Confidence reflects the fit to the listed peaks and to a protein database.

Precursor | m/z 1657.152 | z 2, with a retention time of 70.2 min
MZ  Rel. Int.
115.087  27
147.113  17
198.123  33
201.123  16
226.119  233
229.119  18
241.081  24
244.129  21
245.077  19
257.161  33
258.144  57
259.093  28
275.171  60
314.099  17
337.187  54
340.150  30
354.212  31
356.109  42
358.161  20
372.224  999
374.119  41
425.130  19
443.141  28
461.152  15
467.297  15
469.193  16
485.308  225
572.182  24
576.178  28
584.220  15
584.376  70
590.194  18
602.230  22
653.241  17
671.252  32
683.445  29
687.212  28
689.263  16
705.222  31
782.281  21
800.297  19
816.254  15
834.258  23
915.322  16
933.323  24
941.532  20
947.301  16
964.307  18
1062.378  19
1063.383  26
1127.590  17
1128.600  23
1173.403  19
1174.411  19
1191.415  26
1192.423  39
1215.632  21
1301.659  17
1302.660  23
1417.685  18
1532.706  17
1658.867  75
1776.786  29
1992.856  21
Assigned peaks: 147.113 is y1, 198.123 is int(PQ-CO), 201.123 is a2, 226.119 is int(PQ), 229.119 is b2, 241.081 is int(EE-H2O), 245.077 is int(ED), 257.161 is y2-H2O, 258.144 is y2-NH3, 259.093 is int(EE), 275.171 is y2, 340.150 is b3-H2O, 354.212 is y3-H2O, 356.109 is int(EED-H2O), 358.161 is b3, 372.224 is y3, 374.119 is int(EED), 461.152 is int(EEDS), 467.297 is y4-H2O, 469.193 is b4-H2O, 485.308 is y4, 584.220 is b5-H2O, 584.376 is y5, 602.230 is b5, 671.252 is b6-H2O, 683.445 is y6, 689.263 is b6, 800.297 is b7-H2O, 915.322 is b8-H2O, 933.323 is b8, 941.532 is y8, 1062.378 is b9, 1127.590 is y10, 1128.600 is y10 M+1, 1173.403 is b10-H2O, 1174.411 is b10-H2O M+1, 1191.415 is b10, 1301.659 is y12, 1302.660 is y12 M+1
Putative peptide: EVEEDSEDEEMSEDEDDSSGEEEVVIPQK (0.99)
Modifications: none
Formula: C131H201N31O67S
Backbone bonds with an ion: 16 of 28
Measured neutral mass: 3312.289 Da
Order not shown by the fragments: E1-V2, E4-D5, E7-D8, M11-D17, G20-E21

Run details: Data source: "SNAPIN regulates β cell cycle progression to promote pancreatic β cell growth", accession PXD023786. Sampled organism(s): Mus musculus. Experimental condition: strain: Min6; material: pancreatic beta cell line cells; treatment: anti-Flag pull-down; extract: Flag immunoprecipitation eluate. Digested with trypsin. Spectra were recorded on Orbitrap Fusion Lumos using HCD fragmentation.